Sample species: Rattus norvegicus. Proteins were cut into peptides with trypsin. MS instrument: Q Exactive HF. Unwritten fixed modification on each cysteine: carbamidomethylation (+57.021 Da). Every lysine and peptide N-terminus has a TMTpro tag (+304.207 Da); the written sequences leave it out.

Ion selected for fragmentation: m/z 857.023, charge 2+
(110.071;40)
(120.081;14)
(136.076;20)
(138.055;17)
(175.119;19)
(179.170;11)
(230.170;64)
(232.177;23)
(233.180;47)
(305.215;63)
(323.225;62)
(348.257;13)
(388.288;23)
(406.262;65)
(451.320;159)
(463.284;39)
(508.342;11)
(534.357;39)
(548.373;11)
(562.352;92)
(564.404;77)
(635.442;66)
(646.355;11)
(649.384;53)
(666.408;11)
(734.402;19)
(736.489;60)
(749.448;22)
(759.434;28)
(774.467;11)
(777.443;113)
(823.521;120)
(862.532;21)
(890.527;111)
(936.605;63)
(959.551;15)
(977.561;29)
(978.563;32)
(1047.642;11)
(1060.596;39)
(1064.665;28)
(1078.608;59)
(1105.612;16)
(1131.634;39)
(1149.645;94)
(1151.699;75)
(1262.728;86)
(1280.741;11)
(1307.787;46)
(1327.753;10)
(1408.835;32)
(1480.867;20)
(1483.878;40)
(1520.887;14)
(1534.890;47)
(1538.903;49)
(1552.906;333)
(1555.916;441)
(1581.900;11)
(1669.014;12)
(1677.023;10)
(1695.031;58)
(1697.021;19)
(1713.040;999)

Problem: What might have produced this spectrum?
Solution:
  TGVSQLSTALK, probability 99%

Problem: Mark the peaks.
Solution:
- cleaved tag, 305.215
- b(1), 406.262
- y(1), 451.320
- b(2), 463.284
- a(3), 534.357
- b(3), 562.352
- y(2), 564.404
- y(3), 635.442
- b(4), 649.384
- y(4), 736.489
- a(5), 749.448
- b(5)-H2O, 759.434
- b(5), 777.443
- y(5), 823.521
- a(6), 862.532
- b(6), 890.527
- y(6), 936.605
- b(7)-H2O, 959.551
- b(7), 977.561
- b(7) isotope, 978.563
- y(7)-NH3, 1047.642
- b(8)-H2O, 1060.596
- y(7), 1064.665
- b(8), 1078.608
- b(9)-H2O, 1131.634
- b(9), 1149.645
- y(8), 1151.699
- b(10), 1262.728
- y(10), 1307.787
- p, 1713.040

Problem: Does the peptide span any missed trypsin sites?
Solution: No.

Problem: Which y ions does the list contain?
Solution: y1, y2, y3, y4, y5, y6, y7, y8 and y10.

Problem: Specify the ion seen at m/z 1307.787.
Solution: mz=1307.787; ion=y(10); description=the last 10 residues (GVSQLSTALK), charge 1+